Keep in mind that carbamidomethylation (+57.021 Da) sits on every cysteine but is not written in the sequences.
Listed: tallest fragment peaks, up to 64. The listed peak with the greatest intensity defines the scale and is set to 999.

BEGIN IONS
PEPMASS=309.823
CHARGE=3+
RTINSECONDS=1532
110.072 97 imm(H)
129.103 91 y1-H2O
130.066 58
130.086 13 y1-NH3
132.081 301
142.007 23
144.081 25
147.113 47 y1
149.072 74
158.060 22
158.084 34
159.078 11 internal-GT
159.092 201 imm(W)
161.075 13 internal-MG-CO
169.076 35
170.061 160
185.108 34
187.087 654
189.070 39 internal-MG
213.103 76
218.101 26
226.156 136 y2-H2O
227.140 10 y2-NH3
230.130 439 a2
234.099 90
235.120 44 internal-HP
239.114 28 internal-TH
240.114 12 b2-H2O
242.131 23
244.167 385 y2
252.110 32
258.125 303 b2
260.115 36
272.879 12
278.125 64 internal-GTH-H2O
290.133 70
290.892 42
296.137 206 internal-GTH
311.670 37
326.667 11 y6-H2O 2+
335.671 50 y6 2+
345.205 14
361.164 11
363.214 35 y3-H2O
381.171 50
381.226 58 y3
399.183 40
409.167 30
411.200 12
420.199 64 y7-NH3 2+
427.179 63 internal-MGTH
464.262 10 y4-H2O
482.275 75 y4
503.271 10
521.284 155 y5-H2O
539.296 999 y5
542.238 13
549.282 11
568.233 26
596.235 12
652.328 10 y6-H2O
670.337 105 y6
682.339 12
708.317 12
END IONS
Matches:
1. AWMGTHPK, probability 99%
Mods: none | Bond coverage: 6 of 7 | Observed mass: 926.447 Da | Residues the ladder does not order: A1-W2

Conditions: Sample: Homo sapiens. The fragmentation method was HCD.